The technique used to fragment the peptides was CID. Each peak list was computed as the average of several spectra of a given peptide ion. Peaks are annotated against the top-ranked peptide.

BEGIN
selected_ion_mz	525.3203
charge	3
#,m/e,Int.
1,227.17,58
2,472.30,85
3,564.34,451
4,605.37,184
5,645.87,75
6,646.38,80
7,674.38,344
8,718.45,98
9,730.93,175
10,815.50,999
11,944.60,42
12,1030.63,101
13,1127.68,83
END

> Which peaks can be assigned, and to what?
605.37 y5 | 718.45 y6 | 815.50 y7 | 472.30 y8++ | 1030.63 y9 | 1127.68 y10 | 564.34 y10++ | 645.87 y11++ | 674.38 y12++ | 730.93 y13++ | 227.17 b2 | 646.38 y11++ M+1

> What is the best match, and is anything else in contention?
LLGYPSKPIGLFIR, 0.99

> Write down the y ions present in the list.
y5, y6, y7, y8, y9, y10, y11, y12 and y13.

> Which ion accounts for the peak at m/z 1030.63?
Ion: y9. m/z: 1030.63. Corresponds to the last 9 residues (SKPIGLFIR), charge 1+.

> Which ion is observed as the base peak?
At m/z 815.50: y7, corresponding to the last 7 residues (PIGLFIR), charge 1+.

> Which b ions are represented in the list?
b2.